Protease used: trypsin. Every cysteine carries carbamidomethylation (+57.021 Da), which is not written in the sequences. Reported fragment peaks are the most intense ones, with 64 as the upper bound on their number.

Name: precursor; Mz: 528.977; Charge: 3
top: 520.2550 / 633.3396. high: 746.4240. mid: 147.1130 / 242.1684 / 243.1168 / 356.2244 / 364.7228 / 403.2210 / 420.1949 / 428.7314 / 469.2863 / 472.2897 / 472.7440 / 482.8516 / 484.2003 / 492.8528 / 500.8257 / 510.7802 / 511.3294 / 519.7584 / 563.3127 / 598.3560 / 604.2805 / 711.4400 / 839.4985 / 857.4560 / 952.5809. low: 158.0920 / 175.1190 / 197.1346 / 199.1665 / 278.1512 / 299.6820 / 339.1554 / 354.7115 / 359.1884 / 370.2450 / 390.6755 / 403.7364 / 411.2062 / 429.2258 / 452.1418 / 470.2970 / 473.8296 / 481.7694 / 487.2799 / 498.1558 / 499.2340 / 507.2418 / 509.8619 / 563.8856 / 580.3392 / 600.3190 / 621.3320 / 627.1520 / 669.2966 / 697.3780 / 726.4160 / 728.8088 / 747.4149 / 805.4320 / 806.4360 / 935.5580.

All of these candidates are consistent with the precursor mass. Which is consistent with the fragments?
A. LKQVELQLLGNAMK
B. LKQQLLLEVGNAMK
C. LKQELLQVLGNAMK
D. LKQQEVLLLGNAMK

A. b and y ion matches: 12 for A, 4 for B, 7 for C and 9 for D.

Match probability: 0.99
Assignments: 147.1130 = y1, 278.1512 = y2, 299.6820 = b5²⁺, 356.2244 = b6²⁺, 370.2450 = b3, 520.2550 = y5, 598.3560 = b5, 633.3396 = y6, 711.4400 = b6, 746.4240 = y7, 839.4985 = b7, 857.4560 = y8-NH3, 935.5580 = b8-NH3, 952.5809 = b8